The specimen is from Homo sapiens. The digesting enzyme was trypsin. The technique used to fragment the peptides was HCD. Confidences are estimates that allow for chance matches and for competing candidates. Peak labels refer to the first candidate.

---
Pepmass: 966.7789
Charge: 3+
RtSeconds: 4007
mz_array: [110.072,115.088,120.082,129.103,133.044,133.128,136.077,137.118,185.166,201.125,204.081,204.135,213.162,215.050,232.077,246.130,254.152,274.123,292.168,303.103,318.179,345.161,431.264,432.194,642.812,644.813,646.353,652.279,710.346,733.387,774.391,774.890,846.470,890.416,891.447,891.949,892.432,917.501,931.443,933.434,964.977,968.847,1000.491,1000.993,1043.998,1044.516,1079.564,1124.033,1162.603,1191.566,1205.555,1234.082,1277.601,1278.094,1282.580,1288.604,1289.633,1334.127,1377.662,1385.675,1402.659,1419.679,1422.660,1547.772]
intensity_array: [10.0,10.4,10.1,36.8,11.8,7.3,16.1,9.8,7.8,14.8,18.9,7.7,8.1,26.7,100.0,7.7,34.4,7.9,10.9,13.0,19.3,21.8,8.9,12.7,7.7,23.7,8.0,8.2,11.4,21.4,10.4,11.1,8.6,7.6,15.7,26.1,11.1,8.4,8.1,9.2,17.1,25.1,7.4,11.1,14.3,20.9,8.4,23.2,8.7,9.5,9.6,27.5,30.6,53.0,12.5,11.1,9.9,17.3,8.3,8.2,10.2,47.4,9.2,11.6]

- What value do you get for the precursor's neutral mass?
  A neutral mass of 2897.315 Da follows from (m/z − 1.00728) × 3.

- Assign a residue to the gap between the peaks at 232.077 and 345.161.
  Gap: 113.084 | Match: leucine or isoleucine (L/I) | Residue mass: 113.084

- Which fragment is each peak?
  y2 +GK = 204.135 | y3 +N = 318.179 | y4 +L = 431.264 | y6 +SQ = 646.353 | y7 +S = 733.387 | y8 +L = 846.470 | y9 +A = 917.501 | y13 = 1419.679 | y13++ = 710.346 | y14 +K = 1547.772 | y14++ = 774.391 | y16++ +AY = 891.447 | y17++ +F = 964.977 | y18++ +A = 1000.491 | y20++ +C[Carbamidomethyl]S = 1124.033 | y21++ +Y = 1205.555 | y22++ +G = 1234.082 | y23++ +S = 1277.601 | y24++ +L = 1334.127 | b2 +AC[Carbamidomethyl] = 232.077 | b3 +L = 345.161 | b4 +S = 432.194 | b6 +GY = 652.279 | y1-H2O = 129.103 | y13-NH3 = 1402.659 | a2 = 204.081 | internal-LS = 201.125 | internal-C[Carbamidomethyl]L-CO = 246.130 | internal-C[Carbamidomethyl]L = 274.123 | internal-YK = 292.168 | immonium F = 120.082 | immonium C(cam) = 133.044 | immonium Y = 136.077 | y14++ 13C = 774.890 | y16++ 13C = 891.949 | y18++ 13C = 1000.993 | y23++ 13C = 1278.094

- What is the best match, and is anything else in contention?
  AC[Carbamidomethyl]LSGYC[Carbamidomethyl]SAFAYKPMNC[Carbamidomethyl]ALSSQLNGK (99%)

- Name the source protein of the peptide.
  Transmembrane protein 94 (TMEM94, Q12767), residues 740 to 765.

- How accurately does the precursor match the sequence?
  Calculated m/z: 966.7729; error: +6.2 ppm.